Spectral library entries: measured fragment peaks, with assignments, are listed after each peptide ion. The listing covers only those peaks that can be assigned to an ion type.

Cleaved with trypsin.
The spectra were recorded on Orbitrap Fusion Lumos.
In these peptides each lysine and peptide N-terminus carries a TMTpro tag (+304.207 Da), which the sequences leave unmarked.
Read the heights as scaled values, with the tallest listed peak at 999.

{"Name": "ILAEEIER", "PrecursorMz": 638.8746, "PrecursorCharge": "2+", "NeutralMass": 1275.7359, "ms2": [[175.119, 999, "y1"], [305.215, 448, "intact tag"], [417.245, 454, "y3"], [418.298, 696, "b1"], [546.287, 443, "y4"], [602.420, 332, "b3"], [731.463, 542, "b4"], [859.449, 577, "y7"], [860.508, 858, "b5"]]}
How sure: 0.98

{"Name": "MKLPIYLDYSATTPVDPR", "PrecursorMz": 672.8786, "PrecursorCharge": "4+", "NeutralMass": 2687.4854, "ms2": [[136.075, 303, "imm Y"], [175.119, 70, "y1"], [229.118, 22, "internal-LD"], [251.102, 40, "internal-YS"], [255.145, 46, "y2-NH3"], [272.171, 999, "y2"], [292.163, 36, "y5++"], [312.155, 71, "internal-PVD"], [392.181, 59, "internal-YLD"], [434.781, 155, "b2++"], [436.255, 23, "b1"], [491.324, 516, "b3++"], [539.850, 46, "b4++"], [583.319, 183, "y5"], [596.392, 719, "b5++"], [602.317, 33, "internal-PIYLD"], [677.924, 426, "b6++"], [684.365, 59, "y6"], [734.466, 89, "b7++"], [785.414, 97, "y7"], [791.979, 521, "b8++"], [856.449, 52, "y8"], [873.511, 46, "b9++"], [908.021, 47, "b10-H2O++"], [917.030, 23, "b10++"], [981.637, 27, "b3"]]}
How sure: 0.99

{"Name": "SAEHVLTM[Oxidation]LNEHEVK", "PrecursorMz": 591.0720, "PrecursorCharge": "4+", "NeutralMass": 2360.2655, "ms2": [[110.071, 487, "imm H"], [267.107, 52, "internal-EH"], [305.215, 49, "intact tag"], [356.192, 34, "b4-H2O++"], [365.196, 999, "b4++"], [408.748, 84, "y4++"], [414.730, 251, "b5++"], [451.319, 345, "y1"], [463.283, 95, "b2"], [471.271, 77, "b6++"], [512.790, 92, "b7-H2O++"], [550.388, 294, "y2"], [564.330, 62, "a3"], [586.307, 72, "b8-H2O++"], [586.832, 57, "y7++"], [628.351, 50, "y8-CH4SO++"], [660.349, 39, "y8++"], [661.417, 38, "y3-H2O"], [678.875, 95, "y9-CH4SO++"], [679.431, 197, "y3"], [710.875, 60, "y9++"], [729.383, 139, "b4"], [735.418, 139, "y10-CH4SO++"], [767.414, 52, "y10++"], [773.396, 58, "b11++"], [816.488, 115, "y4"], [828.452, 46, "b5"], [945.534, 40, "y5"]]}
How sure: 0.99

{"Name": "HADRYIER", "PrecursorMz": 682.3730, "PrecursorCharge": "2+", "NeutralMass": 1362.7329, "ms2": [[175.119, 208, "y1"], [368.708, 28, "y5++"], [384.209, 36, "b4-NH3++"], [442.274, 63, "b1"], [465.741, 26, "b5-NH3++"], [530.796, 33, "b6++"], [580.308, 129, "y4"], [595.317, 129, "b7++"], [628.337, 221, "b3"], [673.367, 358, "precursor-H2O++"], [673.860, 999, "precursor-NH3++"], [719.383, 97, "y5-NH3"], [736.409, 197, "y5"], [930.475, 38, "b5-NH3"], [1161.634, 97, "a7"], [1189.622, 242, "b7"]]}
How sure: 0.98

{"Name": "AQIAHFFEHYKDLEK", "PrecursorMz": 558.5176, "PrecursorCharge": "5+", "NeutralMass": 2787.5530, "ms2": [[110.071, 580, "imm H"], [136.075, 542, "imm Y"], [305.214, 360, "intact tag"], [376.251, 366, "b1"], [413.248, 393, "b5++"], [451.319, 999, "y1"], [462.580, 152, "b9+++"], [486.782, 175, "b6++"], [504.310, 867, "b2"], [562.352, 145, "y2-H2O"], [580.361, 282, "y2"], [617.395, 274, "b3"], [620.891, 370, "y5++"], [624.838, 608, "b8++"], [688.429, 366, "b4"], [701.050, 149, "y11+++"], [808.474, 190, "y4"]]}
How sure: 0.99